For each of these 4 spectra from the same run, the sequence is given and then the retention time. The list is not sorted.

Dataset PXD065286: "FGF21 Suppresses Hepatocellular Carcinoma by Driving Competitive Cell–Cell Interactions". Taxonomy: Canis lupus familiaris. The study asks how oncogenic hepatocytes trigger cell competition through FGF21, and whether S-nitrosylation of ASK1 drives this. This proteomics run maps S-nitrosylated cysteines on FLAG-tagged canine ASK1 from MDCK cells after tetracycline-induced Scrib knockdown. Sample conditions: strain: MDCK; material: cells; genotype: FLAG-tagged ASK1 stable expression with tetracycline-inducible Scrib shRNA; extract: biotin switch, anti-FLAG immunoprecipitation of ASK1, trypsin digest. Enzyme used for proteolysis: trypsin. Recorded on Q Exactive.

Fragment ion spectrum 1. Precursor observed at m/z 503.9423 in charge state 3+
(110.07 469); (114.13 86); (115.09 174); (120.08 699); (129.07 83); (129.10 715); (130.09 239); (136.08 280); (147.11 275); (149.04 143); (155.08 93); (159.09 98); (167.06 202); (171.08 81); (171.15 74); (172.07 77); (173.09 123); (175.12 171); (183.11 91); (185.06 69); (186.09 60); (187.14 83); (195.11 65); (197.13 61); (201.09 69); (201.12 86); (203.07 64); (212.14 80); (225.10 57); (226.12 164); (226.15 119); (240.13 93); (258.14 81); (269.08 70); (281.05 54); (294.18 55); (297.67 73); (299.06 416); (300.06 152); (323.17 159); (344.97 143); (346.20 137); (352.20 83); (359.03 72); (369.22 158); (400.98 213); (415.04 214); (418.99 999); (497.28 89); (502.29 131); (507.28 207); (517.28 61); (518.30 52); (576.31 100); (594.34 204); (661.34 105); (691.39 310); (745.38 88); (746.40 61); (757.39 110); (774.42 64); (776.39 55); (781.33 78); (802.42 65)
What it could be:
  EAAPKPPQPPQPPR, high, 99%
Peak annotations:
- 173.09: a2
- 175.12: y1
- 201.09: b2
- 240.13: b5-H2O^2+
- 297.67: b6^2+
- 346.20: b7^2+
- 352.20: y3-NH3
- 369.22: y3
- 497.28: b5
- 507.28: b10^2+
- 576.31: b6-H2O
- 594.34: b6
- 691.39: b7
- 802.42: b8-NH3
tR = 18.6 min

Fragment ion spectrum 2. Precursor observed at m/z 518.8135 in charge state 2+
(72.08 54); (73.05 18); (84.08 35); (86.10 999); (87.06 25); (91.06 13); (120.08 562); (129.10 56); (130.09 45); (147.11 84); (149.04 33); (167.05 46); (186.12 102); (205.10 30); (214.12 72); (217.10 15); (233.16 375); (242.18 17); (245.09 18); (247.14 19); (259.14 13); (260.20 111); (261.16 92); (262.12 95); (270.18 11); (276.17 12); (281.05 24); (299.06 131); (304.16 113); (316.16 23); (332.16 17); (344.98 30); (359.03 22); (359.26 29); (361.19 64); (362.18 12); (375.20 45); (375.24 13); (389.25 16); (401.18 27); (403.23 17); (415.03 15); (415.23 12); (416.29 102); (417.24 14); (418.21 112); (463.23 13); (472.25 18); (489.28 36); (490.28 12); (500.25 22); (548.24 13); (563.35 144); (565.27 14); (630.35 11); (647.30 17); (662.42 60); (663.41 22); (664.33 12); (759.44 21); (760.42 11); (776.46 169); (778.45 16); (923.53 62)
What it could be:
  IFNVFGVIK, high, 99%
Peak annotations:
- 72.08: imm. V
- 84.08: imm. K-NH3
- 86.10: imm. L/I
- 87.06: imm. N
- 120.08: imm. F
- 129.10: y1-H2O
- 130.09: y1-NH3
- 147.11: y1
- 186.12: int NV-CO
- 205.10: int FG
- 214.12: int NV
- 233.16: a2
- 242.18: y2-H2O
- 247.14: int VF
- 260.20: y2
- 261.16: b2
- 262.12: int FN
- 270.18: int GVI
- 304.16: int VFG
- 359.26: y3
- 361.19: int FNV
- 416.29: y4
- 418.21: int NVFG
- 563.35: y5
- 662.42: y6
- 759.44: y7-NH3
- 776.46: y7
- 923.53: y8
tR = 65.0 min

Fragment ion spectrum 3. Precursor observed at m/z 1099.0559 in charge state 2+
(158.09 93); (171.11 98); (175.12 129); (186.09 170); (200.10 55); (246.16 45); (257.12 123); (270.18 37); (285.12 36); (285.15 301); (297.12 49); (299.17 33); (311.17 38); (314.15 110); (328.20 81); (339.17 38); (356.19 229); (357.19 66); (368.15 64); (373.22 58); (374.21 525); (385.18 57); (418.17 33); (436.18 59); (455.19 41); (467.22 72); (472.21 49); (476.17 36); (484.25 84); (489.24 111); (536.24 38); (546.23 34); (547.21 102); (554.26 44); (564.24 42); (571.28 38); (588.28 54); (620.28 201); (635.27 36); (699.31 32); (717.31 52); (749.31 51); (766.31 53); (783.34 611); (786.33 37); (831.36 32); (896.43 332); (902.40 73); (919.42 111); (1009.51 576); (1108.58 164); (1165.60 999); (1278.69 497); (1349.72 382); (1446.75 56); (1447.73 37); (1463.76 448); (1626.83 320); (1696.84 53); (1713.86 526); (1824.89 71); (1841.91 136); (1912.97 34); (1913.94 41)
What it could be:
  VANAQSYNALGVLIYMDQAR, high, 99%
Peak annotations:
- 158.09: y1-NH3
- 171.11: b2
- 175.12: y1
- 186.09: int AN
- 200.10: int AQ
- 246.16: y2
- 257.12: int ANA
- 270.18: int LGV
- 285.15: b3
- 299.17: int NAL
- 314.15: int NAQ
- 328.20: a4
- 356.19: b4
- 357.19: y3-NH3
- 374.21: y3
- 385.18: int ANAQ
- 436.18: int SYNA
- 467.22: b5-NH3
- 472.21: y4-NH3
- 484.25: b5
- 489.24: y4
- 554.26: b6-NH3
- 571.28: b6
- 620.28: y5
- 717.31: b7-NH3
- 766.31: y6-NH3
- 783.34: y6
- 831.36: b8-NH3
- 896.43: y7
- 902.40: b9-NH3
- 919.42: b9
- 1009.51: y8
- 1108.58: y9
- 1165.60: y10
- 1278.69: y11
- 1349.72: y12
- 1446.75: y13-NH3
- 1463.76: y13
- 1626.83: y14
- 1696.84: y15-NH3
- 1713.86: y15
- 1824.89: y16-NH3
- 1841.91: y16
tR = 73.9 min

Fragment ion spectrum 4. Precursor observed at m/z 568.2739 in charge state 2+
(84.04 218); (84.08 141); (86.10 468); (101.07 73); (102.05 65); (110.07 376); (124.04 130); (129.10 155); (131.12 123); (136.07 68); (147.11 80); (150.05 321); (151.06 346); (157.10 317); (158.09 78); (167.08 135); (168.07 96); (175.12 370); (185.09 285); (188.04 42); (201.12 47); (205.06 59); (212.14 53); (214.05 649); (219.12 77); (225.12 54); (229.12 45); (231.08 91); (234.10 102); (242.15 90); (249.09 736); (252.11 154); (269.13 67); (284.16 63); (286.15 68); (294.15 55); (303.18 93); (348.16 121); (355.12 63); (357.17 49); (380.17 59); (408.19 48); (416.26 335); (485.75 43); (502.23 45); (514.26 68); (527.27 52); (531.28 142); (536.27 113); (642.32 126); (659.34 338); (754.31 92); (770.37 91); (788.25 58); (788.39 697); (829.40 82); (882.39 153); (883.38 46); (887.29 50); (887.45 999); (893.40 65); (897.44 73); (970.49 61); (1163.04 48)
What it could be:
  TM(ox)VEQDLQR, high, 99%
Peak annotations:
- 84.04: imm. E-H2O
- 86.10: imm. L/I
- 101.07: imm. Q
- 102.05: imm. E
- 158.09: y1-NH3
- 175.12: y1
- 185.09: b2-CH4SO
- 201.12: int VE-CO
- 229.12: int VE
- 231.08: b2-H2O
- 242.15: int LQ
- 249.09: b2
- 284.16: b3-CH4SO
- 286.15: y2-NH3
- 303.18: y2
- 348.16: b3
- 416.26: y3
- 514.26: y4-NH3
- 531.28: y4
- 642.32: y5-NH3
- 659.34: y5
- 770.37: y6-H2O
- 788.39: y6
- 887.45: y7
- 970.49: y8-CH4SO
tR = 14.6 min